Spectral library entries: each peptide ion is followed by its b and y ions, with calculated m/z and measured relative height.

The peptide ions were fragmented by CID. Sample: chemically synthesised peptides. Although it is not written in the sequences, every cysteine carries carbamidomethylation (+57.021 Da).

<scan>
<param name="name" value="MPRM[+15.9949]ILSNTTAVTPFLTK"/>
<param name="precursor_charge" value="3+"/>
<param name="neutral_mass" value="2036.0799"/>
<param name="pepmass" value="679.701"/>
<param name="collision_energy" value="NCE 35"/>
<mz>248.160 303.186 361.245 379.706 385.202 423.222 438.763 480.244 489.287 508.313 530.768 532.237 539.811 581.291 596.832 605.366 616.810 640.348 645.321 666.344 696.890 706.413 716.868 753.432 758.405 765.394 805.482 826.950 838.929 845.437 876.519 895.471 905.001 945.994 953.527 959.480 977.567 1060.528 1078.614</mz>
<int>20 20 41 61 20 41 20 82 41 82 204 61 41 428 61 387 591 102 143 449 41 693 143 41 163 41 999 20 41 143 775 143 61 61 82 122 367 61 61</int>
<annotation>"y2" "y5 2+" "y3" "b6 2+" "b3" "b7 2+" "y8 2+" "b8 2+" "y9 2+" "y4" "b9 2+" "b4" "y10 2+" "b10 2+" "y11 2+" "y5" "b11 2+" "y12 2+" "b5" "b12 2+" "y13 2+" "y6" "b13 2+" "y14 2+" "b6" "b14 2+" "y7" "y15 2+" "b15 2+" "b7" "y8" "b16 2+" "y16 2+" "b17 2+" "y17 2+" "b8" "y9" "b9" "y10"</annotation>
</scan>

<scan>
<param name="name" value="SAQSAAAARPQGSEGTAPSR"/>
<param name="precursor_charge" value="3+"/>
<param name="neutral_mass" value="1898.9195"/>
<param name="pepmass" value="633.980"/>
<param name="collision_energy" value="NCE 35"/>
<mz>287.135 359.204 374.167 407.712 430.241 431.207 445.204 516.241 520.268 531.289 543.762 548.778 587.278 588.310 592.294 621.813 657.331 658.315 685.326 692.850 717.353 728.369 735.850 763.887 771.369 807.403 814.417 861.406 863.411 871.432 1086.517</mz>
<int>20 50 20 90 20 10 130 70 20 20 200 10 529 140 40 190 260 300 20 400 30 999 30 180 80 330 150 10 10 60 70</int>
<annotation>"b3" "y3" "b4" "b9 2+" "y4" "y9 2+" "b5" "b6" "b11 2+" "y5" "y11 2+" "b12 2+" "b7" "y6" "b13 2+" "y12 2+" "y13 2+" "b8" "b15 2+" "y14 2+" "y7" "y15 2+" "b16 2+" "y16 2+" "b17 2+" "y17 2+" "b9" "y9" "b19 2+" "y18 2+" "y11"</annotation>
</scan>

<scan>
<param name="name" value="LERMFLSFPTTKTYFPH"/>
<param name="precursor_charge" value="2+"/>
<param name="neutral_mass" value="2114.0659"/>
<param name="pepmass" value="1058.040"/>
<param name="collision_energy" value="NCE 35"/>
<mz>399.235 400.198 530.276 563.261 664.309 677.344 726.389 776.913 790.428 792.404 793.406 858.445 858.926 877.460 893.452 931.979 936.977 980.505 994.499 1001.498 1024.528 1091.552 1121.581 1222.629 1238.620 1323.677 1325.652 1438.737 1451.771 1552.819 1585.805 1715.883 1716.845 1862.951</mz>
<int>40 50 20 80 90 80 10 80 270 90 20 50 120 260 80 280 360 190 140 40 999 350 60 140 100 160 130 50 360 110 10 320 200 989</int>
<annotation>"b3" "y3" "b4" "y4" "y5" "b5" "b12 2+" "b13 2+" "b6" "y6" "y13 2+" "b14 2+" "y14 2+" "b7" "y7" "b15 2+" "y15 2+" "b16 2+" "y8" "y16 2+" "b8" "y9" "b9" "b10" "y10" "b11" "y11" "y12" "b12" "b13" "y13" "b14" "y14" "b15"</annotation>
</scan>

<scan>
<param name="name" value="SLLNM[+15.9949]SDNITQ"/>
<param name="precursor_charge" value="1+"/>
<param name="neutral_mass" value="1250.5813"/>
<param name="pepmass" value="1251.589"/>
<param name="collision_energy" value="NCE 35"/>
<mz>575.286 662.318 677.310 777.345 824.345 891.388 938.388 1004.472 1051.472 1105.519</mz>
<int>20 20 20 90 20 80 110 999 120 430</int>
<annotation>"b5" "b6" "y6" "b7" "y7" "b8" "y8" "b9" "y9" "b10"</annotation>
</scan>

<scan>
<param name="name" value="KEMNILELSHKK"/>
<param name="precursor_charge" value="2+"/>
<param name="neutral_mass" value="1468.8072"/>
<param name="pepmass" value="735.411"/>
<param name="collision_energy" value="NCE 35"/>
<mz>258.145 275.208 371.216 389.185 412.267 484.300 486.265 499.299 503.228 541.322 598.311 606.842 612.383 616.312 662.358 671.363 729.396 741.425 854.509 858.439 967.594 971.523 1058.555 1081.636 1195.614 1212.677 1323.709 1341.719</mz>
<int>20 40 40 60 40 20 60 130 20 10 60 160 160 100 999 599 20 50 310 120 70 90 80 90 170 130 50 70</int>
<annotation>"b2" "y2" "y6 2+" "b3" "y3" "y8 2+" "b8 2+" "y4" "b4" "y9 2+" "b10 2+" "y10 2+" "y5" "b5" "b11 2+" "y11 2+" "b6" "y6" "y7" "b7" "y8" "b8" "b9" "y9" "b10" "y10" "b11" "y11"</annotation>
</scan>